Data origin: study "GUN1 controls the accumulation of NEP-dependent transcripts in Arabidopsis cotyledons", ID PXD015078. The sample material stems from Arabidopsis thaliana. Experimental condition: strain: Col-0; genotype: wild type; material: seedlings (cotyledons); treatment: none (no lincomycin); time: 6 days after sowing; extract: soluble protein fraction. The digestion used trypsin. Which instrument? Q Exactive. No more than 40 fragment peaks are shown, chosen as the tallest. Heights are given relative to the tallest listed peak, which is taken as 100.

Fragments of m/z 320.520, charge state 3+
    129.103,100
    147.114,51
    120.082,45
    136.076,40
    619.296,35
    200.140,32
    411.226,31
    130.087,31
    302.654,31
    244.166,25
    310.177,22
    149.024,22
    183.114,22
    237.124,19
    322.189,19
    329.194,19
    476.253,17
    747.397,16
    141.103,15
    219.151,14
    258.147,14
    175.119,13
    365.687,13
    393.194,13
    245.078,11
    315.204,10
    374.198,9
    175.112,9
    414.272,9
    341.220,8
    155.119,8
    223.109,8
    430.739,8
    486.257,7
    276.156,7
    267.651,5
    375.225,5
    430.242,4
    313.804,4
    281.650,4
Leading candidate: VLKDEVEK
Chance of being right: 0.99
Modifications: none
Chemical formula: C42H74N10O15
Calculated monoisotopic mass: 958.5335 Da
Order taken from the database: D4-E5
Matched peaks: 147.114 = y1, 276.156 = y2, 375.225 = y3, 619.296 = y5, 747.397 = y6, 374.198 = y6++, 430.739 = y7++, 129.103 = y1-H2O, 130.087 = y1-NH3, 258.147 = y2-H2O, 486.257 = y4-H2O, 365.687 = y6-NH3++